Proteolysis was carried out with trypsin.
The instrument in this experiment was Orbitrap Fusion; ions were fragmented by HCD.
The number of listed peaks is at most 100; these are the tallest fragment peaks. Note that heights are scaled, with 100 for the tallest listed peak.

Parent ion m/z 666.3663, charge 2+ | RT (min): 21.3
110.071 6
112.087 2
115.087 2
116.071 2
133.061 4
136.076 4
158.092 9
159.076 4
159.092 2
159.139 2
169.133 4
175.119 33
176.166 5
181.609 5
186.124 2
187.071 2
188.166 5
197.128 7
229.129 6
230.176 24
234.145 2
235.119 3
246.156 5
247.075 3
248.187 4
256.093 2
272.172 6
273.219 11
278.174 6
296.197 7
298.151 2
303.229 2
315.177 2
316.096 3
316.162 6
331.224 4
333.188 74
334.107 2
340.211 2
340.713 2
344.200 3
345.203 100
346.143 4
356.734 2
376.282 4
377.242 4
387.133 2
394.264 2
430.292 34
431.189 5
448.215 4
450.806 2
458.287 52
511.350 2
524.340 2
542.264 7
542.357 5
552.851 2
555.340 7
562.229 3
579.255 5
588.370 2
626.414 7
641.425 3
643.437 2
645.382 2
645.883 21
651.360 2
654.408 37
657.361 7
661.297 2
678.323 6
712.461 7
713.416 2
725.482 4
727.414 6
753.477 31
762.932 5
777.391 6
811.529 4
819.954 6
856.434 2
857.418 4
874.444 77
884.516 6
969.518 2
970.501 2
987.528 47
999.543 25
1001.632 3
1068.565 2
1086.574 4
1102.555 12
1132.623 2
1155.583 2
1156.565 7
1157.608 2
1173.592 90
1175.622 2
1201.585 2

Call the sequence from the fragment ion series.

The precursor's neutral mass is 1330.718 Da, given m/z 666.3663 and charge 2+.

y fragments, read from the C-terminus, starting with one water and one proton (19.018):
y1 175.119: +156.101 = R
y2 246.156: +71.037 = A
y3 333.188: +87.032 = S
y4 448.215: +115.027 = D
y5 579.255: +131.040 = M
y6 678.323: +99.068 = V
y7 777.391: +99.068 = V
y8 874.444: +97.053 = P
y9 987.528: +113.084 = L/I
From the end of the y ladder to the whole peptide (MH+): 344.20 = D with the terminal +229.16

The b series is read from the N-terminus and starts from a proton (1.007):
b2 458.287: +457.280 = possibly D + L/I, or E + V, after taking off the terminal +229.16
b3 555.340: +97.053 = P
b4 654.408: +99.068 = V
b5 753.477: +99.069 = V
b6 884.516: +131.039 = M
b7 999.543: +115.027 = D
b8 1086.574: +87.031 = S
b9 1157.608: +71.034 = A
From the final b ion to the whole peptide (MH+ minus water): 156.11 = R

Spectrum assigned to (tmt)-DIPVVMDSAR (calc. 1330.712 Da). Caveat: nothing in these steps tells L from I.

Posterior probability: 99%
Interpreted peaks: 175.12 (y1) | 246.16 (y2) | 333.19 (y3) | 448.22 (y4) | 579.26 (y5) | 678.32 (y6) | 777.39 (y7) | 874.44 (y8) | 987.53 (y9) | 458.29 (b2) | 555.34 (b3) | 654.41 (b4) | 753.48 (b5) | 884.52 (b6) | 999.54 (b7) | 1086.57 (b8) | 1157.61 (b9) | 158.09 (y1-NH3) | 229.13 (y2-NH3) | 315.18 (y3-H2O) | 316.16 (y3-NH3) | 431.19 (y4-NH3) | 562.23 (y5-NH3) | 661.30 (y6-NH3) | 856.43 (y8-H2O) | 857.42 (y8-NH3) | 969.52 (y9-H2O) | 970.50 (y9-NH3) | 1068.57 (b8-H2O) | 430.29 (a2) | 657.36 (p-H2O++) | 159.08 (int(SA)) | 169.13 (int(PV-CO)) | 197.13 (int(PV)) | 247.08 (int(MD)) | 296.20 (int(PVV)) | 316.10 (int(MDS-H2O)) | 334.11 (int(MDS)) | 346.14 (int(VMD)) | 542.26 (int(PVVMD)) | 112.09 (imm. R-NH3)